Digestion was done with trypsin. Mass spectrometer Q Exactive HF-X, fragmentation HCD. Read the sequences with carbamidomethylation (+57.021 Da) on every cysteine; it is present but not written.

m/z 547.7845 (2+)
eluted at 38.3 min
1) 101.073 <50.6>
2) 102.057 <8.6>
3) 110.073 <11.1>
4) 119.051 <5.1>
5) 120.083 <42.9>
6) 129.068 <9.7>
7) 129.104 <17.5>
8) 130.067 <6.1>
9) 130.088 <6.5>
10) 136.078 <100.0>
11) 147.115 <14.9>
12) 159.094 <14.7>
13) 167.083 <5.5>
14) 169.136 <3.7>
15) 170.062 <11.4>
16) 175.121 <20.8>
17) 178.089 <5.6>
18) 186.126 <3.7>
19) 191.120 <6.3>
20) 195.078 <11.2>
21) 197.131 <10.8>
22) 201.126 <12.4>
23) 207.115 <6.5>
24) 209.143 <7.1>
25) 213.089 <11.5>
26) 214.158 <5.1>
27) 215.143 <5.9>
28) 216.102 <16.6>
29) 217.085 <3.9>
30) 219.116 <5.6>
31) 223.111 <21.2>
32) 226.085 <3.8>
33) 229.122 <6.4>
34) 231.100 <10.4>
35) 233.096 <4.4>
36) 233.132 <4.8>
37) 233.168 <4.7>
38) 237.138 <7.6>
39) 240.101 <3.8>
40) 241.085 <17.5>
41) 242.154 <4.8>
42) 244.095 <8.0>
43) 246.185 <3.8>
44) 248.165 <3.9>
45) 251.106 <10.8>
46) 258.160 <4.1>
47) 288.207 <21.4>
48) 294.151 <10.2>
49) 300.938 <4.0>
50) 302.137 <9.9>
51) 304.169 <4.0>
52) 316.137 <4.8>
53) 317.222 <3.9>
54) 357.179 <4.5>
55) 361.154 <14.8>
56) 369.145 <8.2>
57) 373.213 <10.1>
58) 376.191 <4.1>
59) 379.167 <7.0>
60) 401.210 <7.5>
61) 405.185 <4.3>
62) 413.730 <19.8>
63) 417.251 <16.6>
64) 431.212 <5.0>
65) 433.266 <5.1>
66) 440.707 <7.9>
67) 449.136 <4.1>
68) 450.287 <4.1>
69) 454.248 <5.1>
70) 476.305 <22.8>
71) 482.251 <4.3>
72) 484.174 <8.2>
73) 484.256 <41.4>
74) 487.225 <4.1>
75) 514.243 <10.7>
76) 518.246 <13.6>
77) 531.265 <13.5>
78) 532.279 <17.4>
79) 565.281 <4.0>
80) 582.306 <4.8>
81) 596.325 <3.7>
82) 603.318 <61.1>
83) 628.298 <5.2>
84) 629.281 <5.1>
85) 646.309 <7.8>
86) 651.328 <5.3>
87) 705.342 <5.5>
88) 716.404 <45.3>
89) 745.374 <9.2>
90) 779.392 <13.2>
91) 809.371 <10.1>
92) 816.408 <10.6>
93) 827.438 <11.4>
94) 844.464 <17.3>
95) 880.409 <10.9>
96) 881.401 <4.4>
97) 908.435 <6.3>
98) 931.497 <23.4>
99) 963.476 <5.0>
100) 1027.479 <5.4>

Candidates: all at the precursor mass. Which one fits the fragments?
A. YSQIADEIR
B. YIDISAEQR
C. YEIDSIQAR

A - YSQIADEIR. Tally of matched b and y ions: 10 for A, 2 for B and 2 for C.

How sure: very high
Interpreted peaks: 101.073 Q immonium, 102.057 E immonium, 136.078 Y immonium, 175.121 y1, 223.111 a2, 233.096 b2-H2O, 251.106 b2, 288.207 y2, 361.154 b3-H2O, 379.167 b3, 413.730 y7-H2O++, 417.251 y3, 532.279 y4, 603.318 y5, 716.404 y6, 827.438 y7-NH3, 844.464 y7, 931.497 y8
Probable co-eluting peptide: EEQDLFAYQSHM[Oxidation]K/3 at m/z 547.92, with 147.115 y1, 294.151 y2, 431.212 y3, 518.246 y4, 646.309 y5, 809.371 y6, 880.409 y7, 1027.479 y8